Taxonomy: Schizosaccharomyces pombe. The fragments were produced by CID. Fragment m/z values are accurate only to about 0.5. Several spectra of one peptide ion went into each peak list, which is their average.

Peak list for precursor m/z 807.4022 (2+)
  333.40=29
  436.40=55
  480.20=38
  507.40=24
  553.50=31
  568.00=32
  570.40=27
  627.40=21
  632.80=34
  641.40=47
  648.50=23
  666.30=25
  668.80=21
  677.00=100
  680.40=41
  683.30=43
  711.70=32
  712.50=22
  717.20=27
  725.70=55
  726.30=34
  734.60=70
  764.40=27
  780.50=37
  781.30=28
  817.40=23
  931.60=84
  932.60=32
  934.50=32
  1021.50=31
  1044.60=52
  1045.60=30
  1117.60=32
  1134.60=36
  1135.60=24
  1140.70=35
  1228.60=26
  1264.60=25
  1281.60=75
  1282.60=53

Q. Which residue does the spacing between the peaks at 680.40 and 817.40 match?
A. Delta = 137.00; match: histidine (H) (residue mass 137.06).

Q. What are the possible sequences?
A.
#1 FNGGGHINHSLFWK (99%)

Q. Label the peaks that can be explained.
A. 480.20 y3, 680.40 y5, 817.40 y6, 931.60 y7, 1044.60 y8, 648.50 y11^2, 677.00 y12^2, 570.40 b6, 683.30 b7, 934.50 b9, 1021.50 b10, 1134.60 b11, 568.00 b11^2, 1281.60 b12, 641.40 b12^2, 666.30 b7-NH3, 1117.60 b11-NH3, 1264.60 b12-NH3, 333.40 y2 or b7-H2O^2, 932.60 y7 M+1, 1045.60 y8 M+1, 1135.60 b11 M+1, 1282.60 b12 M+1

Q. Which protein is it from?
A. Superoxide dismutase [Mn], mitochondrial (sod2, Q9UQX0), residues 88 to 101.

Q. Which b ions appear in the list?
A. b6, b7, b9, b10, b11 and b12.

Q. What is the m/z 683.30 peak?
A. m/z 683.30 is assigned as b7, that is, the first 7 residues (FNGGGHI), charge 1+.